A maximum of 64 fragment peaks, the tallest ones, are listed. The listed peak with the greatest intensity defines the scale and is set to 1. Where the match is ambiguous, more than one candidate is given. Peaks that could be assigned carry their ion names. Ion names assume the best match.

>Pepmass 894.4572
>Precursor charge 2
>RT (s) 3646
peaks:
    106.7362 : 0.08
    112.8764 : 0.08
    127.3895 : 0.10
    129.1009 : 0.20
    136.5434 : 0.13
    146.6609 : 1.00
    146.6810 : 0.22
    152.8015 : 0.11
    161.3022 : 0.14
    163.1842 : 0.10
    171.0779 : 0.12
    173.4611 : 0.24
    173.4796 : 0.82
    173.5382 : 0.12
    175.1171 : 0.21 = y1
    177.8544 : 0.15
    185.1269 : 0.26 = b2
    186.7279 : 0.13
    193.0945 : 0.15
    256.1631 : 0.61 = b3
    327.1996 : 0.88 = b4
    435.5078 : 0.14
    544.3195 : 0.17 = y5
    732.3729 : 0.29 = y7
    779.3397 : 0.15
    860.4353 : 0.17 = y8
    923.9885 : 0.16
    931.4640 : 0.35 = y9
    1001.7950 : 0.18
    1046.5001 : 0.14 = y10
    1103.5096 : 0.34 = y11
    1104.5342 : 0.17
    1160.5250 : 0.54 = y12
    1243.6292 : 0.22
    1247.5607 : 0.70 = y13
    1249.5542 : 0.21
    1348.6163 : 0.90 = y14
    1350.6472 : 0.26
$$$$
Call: AIAALTSGGDAQGMNAAIR
Confidence in the match: 99%
Also possible: n/a
PTMs: none
Elemental formula: C73H126N24O26S
Calculated mass: 1786.8996 Da
Matched intensity: 51%
Backbone bonds with an ion: 13 of 18

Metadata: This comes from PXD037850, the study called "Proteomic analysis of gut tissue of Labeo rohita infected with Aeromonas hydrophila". Organism(s): Labeo rohita. Recorded for this sample: material: intestine tissue; treatment: vehicle (PBS injection); time: 48 hours post infection. Proteins were digested with trypsin. Data were collected with HCD fragmentation on Orbitrap Fusion.